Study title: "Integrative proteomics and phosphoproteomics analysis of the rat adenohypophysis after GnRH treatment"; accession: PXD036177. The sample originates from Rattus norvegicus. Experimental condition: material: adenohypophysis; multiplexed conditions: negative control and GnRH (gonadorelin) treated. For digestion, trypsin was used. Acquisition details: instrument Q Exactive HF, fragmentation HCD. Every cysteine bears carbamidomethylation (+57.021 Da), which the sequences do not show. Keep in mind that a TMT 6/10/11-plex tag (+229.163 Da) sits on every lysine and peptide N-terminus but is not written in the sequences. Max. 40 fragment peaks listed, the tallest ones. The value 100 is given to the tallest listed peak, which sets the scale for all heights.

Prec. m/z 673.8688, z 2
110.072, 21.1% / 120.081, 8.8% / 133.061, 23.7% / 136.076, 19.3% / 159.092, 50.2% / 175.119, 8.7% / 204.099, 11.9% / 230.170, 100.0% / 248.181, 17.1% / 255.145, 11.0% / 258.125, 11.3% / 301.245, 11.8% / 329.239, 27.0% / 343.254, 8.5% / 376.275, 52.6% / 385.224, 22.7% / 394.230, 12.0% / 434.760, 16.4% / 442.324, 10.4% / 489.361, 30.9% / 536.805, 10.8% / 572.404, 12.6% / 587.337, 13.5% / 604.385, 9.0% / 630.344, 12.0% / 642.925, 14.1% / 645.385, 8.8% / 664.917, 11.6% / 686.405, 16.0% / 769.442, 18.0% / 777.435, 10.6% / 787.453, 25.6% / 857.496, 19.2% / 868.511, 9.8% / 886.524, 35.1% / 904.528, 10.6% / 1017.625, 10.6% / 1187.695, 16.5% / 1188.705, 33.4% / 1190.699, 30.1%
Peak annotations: [(133.06, "y1 +N"), (204.10, "y2 +A"), (587.34, "b4"), (686.41, "b5 +V"), (787.45, "b6 +T"), (886.52, "b7 +V"), (769.44, "b6-H2O"), (868.51, "b7-H2O"), (159.09, "W immonium"), (230.17, "whole tag")]
Possible peptides:
* AGQTVTVWAAN | 99%
PTMs: only the fixed ones; Error: +2.8 ppm; Intensity explained: 38%; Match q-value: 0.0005; Protein's organism: Rattus norvegicus; Peptide ends: one end was not made by the enzyme; Residues whose order the peaks leave open: A1-T4, W8-A9